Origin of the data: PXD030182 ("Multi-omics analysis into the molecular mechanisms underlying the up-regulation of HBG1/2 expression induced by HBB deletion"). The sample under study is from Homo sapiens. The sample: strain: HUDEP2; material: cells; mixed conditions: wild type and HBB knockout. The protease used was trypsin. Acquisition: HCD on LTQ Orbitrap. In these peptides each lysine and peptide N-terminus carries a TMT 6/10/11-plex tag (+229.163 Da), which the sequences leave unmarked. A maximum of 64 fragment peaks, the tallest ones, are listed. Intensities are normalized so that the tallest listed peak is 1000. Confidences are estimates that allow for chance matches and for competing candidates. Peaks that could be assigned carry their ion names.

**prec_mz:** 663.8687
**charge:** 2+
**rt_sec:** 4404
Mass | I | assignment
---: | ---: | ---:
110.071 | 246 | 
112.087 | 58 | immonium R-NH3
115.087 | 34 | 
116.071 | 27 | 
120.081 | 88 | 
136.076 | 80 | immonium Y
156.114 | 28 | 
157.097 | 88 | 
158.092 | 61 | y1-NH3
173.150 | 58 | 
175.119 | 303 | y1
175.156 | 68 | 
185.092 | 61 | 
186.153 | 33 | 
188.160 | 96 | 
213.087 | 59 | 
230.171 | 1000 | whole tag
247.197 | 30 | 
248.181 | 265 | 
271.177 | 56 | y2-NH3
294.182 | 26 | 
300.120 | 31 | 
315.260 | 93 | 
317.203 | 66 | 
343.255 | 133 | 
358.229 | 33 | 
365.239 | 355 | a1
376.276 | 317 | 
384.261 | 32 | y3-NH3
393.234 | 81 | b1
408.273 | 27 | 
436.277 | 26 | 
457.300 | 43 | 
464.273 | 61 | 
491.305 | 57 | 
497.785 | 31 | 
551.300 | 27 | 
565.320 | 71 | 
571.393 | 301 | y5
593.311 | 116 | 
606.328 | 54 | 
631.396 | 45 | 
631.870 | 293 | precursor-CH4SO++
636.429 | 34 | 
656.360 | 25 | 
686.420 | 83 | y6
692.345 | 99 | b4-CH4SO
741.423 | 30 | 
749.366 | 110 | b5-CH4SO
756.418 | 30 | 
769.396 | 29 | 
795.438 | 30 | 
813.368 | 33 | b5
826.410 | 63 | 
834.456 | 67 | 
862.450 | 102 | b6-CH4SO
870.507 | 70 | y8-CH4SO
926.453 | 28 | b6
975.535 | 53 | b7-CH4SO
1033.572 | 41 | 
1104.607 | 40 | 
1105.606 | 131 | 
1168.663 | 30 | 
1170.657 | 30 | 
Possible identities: {"YM(+15.99)TDGILLR": 0.99}
Modifications: oxidation on M2 | Theoretical neutral mass: 1325.7216 Da | Mass error: +0.9 ppm | Share of listed intensity explained: 51% | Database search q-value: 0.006 | Taxon: Homo sapiens | Precursor neutral mass: 1325.723 Da | Residues the ladder does not order: M2-T3